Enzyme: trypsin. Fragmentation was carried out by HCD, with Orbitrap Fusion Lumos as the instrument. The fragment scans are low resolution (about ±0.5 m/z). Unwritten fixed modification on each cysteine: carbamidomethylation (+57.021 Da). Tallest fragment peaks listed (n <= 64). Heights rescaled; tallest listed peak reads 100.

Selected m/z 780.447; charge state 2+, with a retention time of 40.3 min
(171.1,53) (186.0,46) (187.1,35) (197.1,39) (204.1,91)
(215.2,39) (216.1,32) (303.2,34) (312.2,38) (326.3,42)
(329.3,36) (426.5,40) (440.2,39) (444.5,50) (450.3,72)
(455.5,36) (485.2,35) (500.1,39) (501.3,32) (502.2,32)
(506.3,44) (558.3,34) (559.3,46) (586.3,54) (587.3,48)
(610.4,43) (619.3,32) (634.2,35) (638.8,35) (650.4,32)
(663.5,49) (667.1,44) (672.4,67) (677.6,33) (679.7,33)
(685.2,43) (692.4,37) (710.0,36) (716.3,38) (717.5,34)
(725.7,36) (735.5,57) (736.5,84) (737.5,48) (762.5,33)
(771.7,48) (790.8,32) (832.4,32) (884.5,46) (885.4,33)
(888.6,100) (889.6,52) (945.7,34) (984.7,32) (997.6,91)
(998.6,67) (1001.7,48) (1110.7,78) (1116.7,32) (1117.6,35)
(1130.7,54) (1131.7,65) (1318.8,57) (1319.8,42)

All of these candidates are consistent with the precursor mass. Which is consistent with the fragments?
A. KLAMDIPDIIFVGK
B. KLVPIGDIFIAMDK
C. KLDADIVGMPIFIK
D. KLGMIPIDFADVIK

The answer is KLAMDIPDIIFVGK, option A. Counting the matched b and y ions gives 15 for A, 3 for B, 3 for C and 5 for D.

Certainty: almost certain
Fragment assignments: y2 at 204.1, y3 at 303.2, y4 at 450.3, y8 at 888.6, y9 at 1001.7, y10 at 1116.7, y12 at 1318.8, b4 at 444.5, b5 at 559.3, b6 at 672.4, b8 at 884.5, b9 at 997.6, b10 at 1110.7, prec-H2O^2 at 771.7, b8 13C at 885.4, y8 13C at 889.6, b9 13C at 998.6, y12 13C at 1319.8